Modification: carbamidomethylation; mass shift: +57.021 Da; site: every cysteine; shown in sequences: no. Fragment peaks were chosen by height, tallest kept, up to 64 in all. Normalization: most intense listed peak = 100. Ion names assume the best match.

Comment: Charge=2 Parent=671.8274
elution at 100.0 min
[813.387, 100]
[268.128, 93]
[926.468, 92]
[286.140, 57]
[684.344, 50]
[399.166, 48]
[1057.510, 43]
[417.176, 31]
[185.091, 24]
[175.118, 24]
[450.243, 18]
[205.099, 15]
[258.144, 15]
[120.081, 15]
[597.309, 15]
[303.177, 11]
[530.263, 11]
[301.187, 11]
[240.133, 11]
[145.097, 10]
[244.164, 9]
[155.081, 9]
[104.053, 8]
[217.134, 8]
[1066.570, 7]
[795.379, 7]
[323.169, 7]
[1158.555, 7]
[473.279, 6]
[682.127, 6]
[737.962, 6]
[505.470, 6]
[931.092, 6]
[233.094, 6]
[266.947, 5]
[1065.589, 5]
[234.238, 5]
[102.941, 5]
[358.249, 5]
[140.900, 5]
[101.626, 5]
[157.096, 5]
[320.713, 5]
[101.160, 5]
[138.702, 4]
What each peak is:
175.118 → y1+ +R
303.177 → y2+ +Q
450.243 → y3+ +F
597.309 → y4+ +F
684.344 → y5+ +S
813.387 → y6+ +E
926.468 → y7+ +I
1057.510 → y8+ +M
1158.555 → y9+ +T
185.091 → b2+ +[+42.0106]-AA
286.140 → b3+ +T
417.176 → b4+ +M
530.263 → b5+ +I
795.379 → y6-H2O+
268.128 → b3-H2O+
399.166 → b4-H2O+
157.096 → a2+
258.144 → a3+
205.099 → internal TM-CO
233.094 → internal TM
104.053 → Imm-M
120.081 → Imm-F
Sequence: [+42.0106]-AATMIESFFQR [0.99]
Mods: acetylation on the N-terminus | Error: +1.1 ppm | Cleavages seen: 9 of 10 | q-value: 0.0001 | Stretches of unproven order: A1-A2

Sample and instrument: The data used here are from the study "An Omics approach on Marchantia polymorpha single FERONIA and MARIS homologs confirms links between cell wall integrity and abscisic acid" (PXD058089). The material is from Marchantia polymorpha. The sample: run type: fraction series; material: thallus with rhizoids; pooled conditions: Tak-1, Tak-2, Mpfer-1, Mpmri-1; extract: strong cation exchange fractionation; fraction: SCX fraction 5. The enzyme used for digestion was trypsin. Instrument: Q Exactive Plus, HCD.